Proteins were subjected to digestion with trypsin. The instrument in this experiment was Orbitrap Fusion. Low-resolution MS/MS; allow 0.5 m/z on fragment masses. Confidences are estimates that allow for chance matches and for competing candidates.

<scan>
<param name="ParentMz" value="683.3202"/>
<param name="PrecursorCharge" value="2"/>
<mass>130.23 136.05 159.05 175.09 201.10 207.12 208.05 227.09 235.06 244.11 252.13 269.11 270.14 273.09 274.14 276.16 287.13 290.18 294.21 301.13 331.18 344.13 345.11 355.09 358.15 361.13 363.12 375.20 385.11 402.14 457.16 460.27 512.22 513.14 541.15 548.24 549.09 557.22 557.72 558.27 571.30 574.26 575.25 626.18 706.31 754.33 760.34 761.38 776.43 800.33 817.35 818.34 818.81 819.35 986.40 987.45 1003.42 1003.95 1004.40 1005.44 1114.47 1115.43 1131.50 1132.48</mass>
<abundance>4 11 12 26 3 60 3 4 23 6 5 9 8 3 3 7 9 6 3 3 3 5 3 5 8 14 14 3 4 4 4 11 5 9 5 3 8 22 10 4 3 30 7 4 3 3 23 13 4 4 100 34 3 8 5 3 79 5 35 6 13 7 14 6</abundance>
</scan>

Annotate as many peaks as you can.
175.09  y1
290.18  y2
361.13  y3
460.27  y4
574.26  y5
760.34  y6
817.35  y7
1003.42  y8
1131.50  y9
235.06  b2
363.12  b3
549.09  b4
1005.44  b8
273.09  y2-17
344.13  y3-17
800.33  y7-17
986.40  y8-17
1114.47  y9-17
207.12  a2
557.22  y5-17 or y9-18^2+
159.05  imm. W
575.25  y5 isotope
761.38  y6 isotope
818.34  y7 isotope
1115.43  y9-17 isotope
1132.48  y9 isotope

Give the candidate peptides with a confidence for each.
SFQWGWNVADR
How sure: 99%
Other contenders: n/a

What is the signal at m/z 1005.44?
At m/z 1005.44: b8, corresponding to the first 8 residues (SFQWGWNV), charge 1+.